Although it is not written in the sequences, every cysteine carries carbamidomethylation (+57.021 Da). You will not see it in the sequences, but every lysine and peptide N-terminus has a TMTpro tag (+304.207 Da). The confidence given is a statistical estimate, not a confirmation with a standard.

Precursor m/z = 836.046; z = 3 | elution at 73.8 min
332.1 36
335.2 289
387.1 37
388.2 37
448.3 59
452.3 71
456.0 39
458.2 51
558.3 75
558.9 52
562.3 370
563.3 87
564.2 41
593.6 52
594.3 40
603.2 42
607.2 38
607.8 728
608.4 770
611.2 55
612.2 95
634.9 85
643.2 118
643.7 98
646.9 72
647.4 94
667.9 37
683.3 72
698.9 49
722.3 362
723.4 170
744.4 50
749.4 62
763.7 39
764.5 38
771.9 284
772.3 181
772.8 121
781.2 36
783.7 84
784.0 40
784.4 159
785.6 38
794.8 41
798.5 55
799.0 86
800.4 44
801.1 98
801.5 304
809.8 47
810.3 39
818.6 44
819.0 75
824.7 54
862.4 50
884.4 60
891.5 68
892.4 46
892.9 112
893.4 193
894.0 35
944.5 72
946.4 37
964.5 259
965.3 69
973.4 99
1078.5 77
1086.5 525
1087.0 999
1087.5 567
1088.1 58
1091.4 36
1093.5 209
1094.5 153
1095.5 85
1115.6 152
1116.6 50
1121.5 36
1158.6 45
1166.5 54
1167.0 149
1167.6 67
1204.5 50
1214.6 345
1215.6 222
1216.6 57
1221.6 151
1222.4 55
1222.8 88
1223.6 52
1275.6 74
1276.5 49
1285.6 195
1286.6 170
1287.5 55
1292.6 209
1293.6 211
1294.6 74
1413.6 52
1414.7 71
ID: FCATCGNVAQEELCNICR (0.99)
Mods: only the fixed ones
Molecular formula: C95[13C]7H165N29[15N]2O34S4
Intensity explained: 53%
Backbone bonds with an ion: 14 of 17
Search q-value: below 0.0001
Order not shown by the fragments: A3-T4, G6-N7, E12-L13
Peak annotations: y2 at 335.2, y3 at 448.3, y4 at 562.3, y5 at 722.3, y7 at 964.5, y8 at 1093.5, y9 at 1221.6, y10 at 1292.6, y10^2+ at 646.9, b1 at 452.3, b2 at 612.2, b4 at 784.4, b5 at 944.5, b7 at 1115.6, b8 at 1214.6, b8^2+ at 607.8, b9 at 1285.6, b9^2+ at 643.2, b11^2+ at 771.9, b13^2+ at 892.9, b16^2+ at 1086.5, b17^2+ at 1166.5, y10-NH3 at 1275.6, a7 at 1087.5, y4 iso1 at 563.3, y5 iso1 at 723.4, b4 iso1 at 785.6, y7 iso1 at 965.3, y8 iso1 at 1094.5, b7 iso1 at 1116.6, b8 iso1 at 1215.6, y9 iso1 at 1222.4, y10-NH3 iso1 at 1276.5, b9 iso1 at 1286.6, y10 iso1 at 1293.6

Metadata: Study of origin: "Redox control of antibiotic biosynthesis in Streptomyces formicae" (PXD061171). The sample comes from Streptomyces formicae. The sample: material: whole-cell biomass; medium: SFM agar; time: 5 days growth. Peptides were generated by digestion with trypsin. Instrument: Orbitrap Eclipse; fragmentation: CID. Fragment m/z values are accurate only to about 0.5.